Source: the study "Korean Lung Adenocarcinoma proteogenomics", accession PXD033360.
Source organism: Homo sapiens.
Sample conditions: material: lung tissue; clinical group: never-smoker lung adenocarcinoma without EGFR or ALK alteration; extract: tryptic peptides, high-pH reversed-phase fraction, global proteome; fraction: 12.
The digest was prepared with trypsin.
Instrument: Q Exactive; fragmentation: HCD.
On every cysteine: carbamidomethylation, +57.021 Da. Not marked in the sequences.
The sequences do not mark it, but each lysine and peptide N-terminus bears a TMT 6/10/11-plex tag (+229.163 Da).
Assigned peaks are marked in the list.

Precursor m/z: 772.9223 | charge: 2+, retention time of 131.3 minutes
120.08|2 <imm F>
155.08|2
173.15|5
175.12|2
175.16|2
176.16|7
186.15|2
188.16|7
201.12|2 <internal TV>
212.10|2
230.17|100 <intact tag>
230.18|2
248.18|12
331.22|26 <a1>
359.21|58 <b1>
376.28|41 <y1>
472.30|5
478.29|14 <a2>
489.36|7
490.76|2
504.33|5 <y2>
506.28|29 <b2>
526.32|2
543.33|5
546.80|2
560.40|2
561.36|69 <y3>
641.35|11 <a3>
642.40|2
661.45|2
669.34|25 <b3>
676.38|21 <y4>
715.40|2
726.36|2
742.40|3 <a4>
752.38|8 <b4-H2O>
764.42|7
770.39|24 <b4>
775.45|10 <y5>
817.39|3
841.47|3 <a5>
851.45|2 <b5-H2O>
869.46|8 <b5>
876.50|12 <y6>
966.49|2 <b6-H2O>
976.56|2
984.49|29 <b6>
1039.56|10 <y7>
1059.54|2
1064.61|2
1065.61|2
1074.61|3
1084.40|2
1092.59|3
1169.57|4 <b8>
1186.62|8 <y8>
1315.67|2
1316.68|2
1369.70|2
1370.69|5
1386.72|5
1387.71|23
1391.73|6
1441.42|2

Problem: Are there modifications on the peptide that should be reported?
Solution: The answer is no.

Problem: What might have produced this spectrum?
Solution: EFYTVDGQK
Chance of being right: 99%
Close rivals: none in contention

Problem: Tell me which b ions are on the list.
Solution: b1, b2, b3, b4, b5, b6 and b8.

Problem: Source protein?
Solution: Cell surface hyaluronidase CEMIP2 (CEMIP2, Q9UHN6), residues 382 to 390.

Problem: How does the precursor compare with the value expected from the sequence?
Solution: theoretical_mz=772.9217; error=+0.8 ppm.